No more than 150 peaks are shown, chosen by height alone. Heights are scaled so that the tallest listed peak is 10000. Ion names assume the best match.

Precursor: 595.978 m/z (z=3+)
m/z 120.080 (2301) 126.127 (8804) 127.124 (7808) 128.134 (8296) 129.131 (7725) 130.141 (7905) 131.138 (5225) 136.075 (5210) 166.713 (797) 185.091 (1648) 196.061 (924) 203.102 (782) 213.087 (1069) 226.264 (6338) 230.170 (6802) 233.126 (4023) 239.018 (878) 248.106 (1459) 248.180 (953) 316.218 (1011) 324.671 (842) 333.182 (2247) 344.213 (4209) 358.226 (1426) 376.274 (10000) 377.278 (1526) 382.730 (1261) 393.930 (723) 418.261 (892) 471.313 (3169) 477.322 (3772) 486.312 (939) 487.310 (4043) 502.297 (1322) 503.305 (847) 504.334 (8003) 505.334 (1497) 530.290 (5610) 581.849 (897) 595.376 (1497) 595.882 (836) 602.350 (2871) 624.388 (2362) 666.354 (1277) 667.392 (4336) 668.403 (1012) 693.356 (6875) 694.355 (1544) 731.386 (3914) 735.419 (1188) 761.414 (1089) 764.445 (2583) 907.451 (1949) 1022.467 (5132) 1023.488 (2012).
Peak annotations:
y1: 376.274
reporter: 126.127
reporter: 128.134
y2: 504.334
reporter: 130.141
reporter: 127.124
reporter: 129.131
b3: 693.356
intact tag: 230.170
b2: 530.290
reporter: 131.138
immonium Y: 136.075
b6: 1022.467
y3: 667.392
b1: 344.213
y2-NH3: 487.310
y4: 764.445
b5: 907.451
internal-DP-CO: 185.091
b3 isotope: 694.355
y1 isotope: 377.278
y2 isotope: 505.334
a2: 502.297
y4²⁺: 382.730
internal-DP: 213.087
a1: 316.218
Rank 1: [TMT6plex]-NWYVDDPYQK[TMT6plex] - 99%
Mods: a TMT 6/10/11-plex tag on the N-terminus and a TMT 6/10/11-plex tag on K10 | Molecular formula: C78[13C]8H122N16[15N]2O23 | Theoretical neutral mass: 1784.9139 Da | Explained intensity: 70% | Backbone bonds with an ion: 8 of 9 | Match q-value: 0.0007 | Neutral mass: 1784.912 Da

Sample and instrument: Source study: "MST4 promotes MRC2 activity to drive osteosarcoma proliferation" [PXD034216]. The sample comes from Homo sapiens. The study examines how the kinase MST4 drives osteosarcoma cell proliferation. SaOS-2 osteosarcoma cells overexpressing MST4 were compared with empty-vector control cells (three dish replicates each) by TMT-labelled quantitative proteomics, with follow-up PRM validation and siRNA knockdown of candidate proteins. Experimental condition: strain: SaOS-2; material: osteosarcoma cells; tmt mix: MST4 overexpression and empty vector control, three replicates each. Protein digestion was performed with trypsin. Spectra from Orbitrap Fusion, fragmentation method HCD.